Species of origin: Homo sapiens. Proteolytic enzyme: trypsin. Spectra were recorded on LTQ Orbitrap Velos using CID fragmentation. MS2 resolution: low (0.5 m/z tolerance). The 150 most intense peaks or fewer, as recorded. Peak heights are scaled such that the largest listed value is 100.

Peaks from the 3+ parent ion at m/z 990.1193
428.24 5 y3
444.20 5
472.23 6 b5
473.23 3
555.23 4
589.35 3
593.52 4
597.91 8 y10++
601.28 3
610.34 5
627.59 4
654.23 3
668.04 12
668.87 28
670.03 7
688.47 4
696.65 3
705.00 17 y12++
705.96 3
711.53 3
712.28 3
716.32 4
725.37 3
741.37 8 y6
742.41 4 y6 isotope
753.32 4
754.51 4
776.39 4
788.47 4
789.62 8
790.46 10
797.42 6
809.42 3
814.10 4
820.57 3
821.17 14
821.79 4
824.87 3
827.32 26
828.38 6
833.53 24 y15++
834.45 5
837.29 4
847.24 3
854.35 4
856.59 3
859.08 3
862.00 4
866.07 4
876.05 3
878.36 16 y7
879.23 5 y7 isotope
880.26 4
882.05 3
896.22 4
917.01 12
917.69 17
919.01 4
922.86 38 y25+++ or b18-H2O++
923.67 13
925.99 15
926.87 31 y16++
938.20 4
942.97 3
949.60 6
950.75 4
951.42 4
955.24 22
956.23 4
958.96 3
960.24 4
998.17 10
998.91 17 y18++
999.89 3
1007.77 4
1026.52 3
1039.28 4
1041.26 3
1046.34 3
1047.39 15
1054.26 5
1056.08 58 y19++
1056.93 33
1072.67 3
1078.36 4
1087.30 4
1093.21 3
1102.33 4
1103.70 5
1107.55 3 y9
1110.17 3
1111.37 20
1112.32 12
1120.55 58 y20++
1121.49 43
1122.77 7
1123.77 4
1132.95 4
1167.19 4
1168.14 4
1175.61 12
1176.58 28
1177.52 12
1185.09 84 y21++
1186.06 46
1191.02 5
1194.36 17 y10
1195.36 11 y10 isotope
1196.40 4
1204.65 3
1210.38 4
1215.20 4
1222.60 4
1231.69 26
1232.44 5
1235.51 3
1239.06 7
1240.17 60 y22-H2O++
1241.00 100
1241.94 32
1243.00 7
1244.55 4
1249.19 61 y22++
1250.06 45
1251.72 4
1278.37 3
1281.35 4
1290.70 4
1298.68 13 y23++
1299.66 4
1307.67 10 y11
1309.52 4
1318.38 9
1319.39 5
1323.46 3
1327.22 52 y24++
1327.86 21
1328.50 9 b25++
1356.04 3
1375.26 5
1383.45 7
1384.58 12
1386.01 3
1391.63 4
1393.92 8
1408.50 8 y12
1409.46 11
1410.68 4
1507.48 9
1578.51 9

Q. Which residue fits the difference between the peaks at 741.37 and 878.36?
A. The distance between the peaks is 136.99, which fits the residue mass of histidine (H), 137.06.

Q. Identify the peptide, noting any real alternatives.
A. {"AMLGVQEEDGSWSAVTLSNDHNAQNER[Label:13C(6)15N(4)]": "confident"}

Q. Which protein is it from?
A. [Pyruvate dehydrogenase [acetyl-transferring]]-phosphatase 1, mitochondrial (PDP1, Q9P0J1), residues 294 to 320.

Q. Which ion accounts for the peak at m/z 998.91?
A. It is y18++ at m/z 998.91: the last 18 residues (GSWSAVTLSNDHNAQNER), charge 2+.